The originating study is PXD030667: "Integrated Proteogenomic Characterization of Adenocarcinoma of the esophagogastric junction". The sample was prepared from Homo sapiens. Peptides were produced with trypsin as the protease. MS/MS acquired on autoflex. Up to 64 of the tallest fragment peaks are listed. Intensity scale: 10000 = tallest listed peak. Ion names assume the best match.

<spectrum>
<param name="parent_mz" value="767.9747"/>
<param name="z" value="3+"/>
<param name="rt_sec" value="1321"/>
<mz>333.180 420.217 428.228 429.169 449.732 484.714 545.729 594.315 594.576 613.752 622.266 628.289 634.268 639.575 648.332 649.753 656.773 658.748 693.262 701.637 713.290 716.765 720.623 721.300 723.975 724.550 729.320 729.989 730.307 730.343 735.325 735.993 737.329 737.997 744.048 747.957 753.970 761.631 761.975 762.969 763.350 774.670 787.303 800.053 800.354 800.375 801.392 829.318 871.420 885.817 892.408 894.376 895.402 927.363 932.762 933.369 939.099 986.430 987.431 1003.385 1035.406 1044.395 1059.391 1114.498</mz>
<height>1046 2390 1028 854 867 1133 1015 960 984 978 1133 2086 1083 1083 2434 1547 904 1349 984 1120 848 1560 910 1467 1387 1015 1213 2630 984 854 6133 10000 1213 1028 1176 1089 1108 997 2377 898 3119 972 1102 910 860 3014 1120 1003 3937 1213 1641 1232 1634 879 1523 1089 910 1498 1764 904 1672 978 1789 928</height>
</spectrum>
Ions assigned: 333.180 y3 +ASR, 420.217 y4 +S, 648.332 y6 +DL, 763.350 y7 +D, 892.408 y8 +E, 1059.391 y9 +S(+79.97), 658.748 y11^2+ +QE, 787.303 y14^2+ +AAD, 628.289 b6, 800.375 b8 +TA, 871.420 b9 +A, 986.430 b10 +D, 1114.498 b11 +Q, 622.266 b12^2+ +E, 545.729 y10-H3PO4^2+, 649.753 y11-H2O^2+, 829.318 y15-NH3^2+, 1035.406 y19-NH3^2+, 484.714 b10-H2O^2+, 613.752 b12-NH3^2+, 656.773 b13-H3PO4^2+, 721.300 b14-H3PO4^2+, 933.369 b17-NH3^2+, 735.325 p-H3PO4^3+, 761.975 p-H2O^3+, 987.431 b10 isotope
Ranking:
1) KSPDEATAADQES(+79.97)EDDLSASR (99%)
Chemical formula: C87H141N26O45P
Precursor mass error: -11.2 ppm
Backbone bonds with an ion: 12 of 20
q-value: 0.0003
Protein: FERM, ARHGEF and pleckstrin domain-containing protein 1 (FARP1, Q9Y4F1)
Location: 877-897
Organism: Homo sapiens
Neutral mass: 2300.902 Da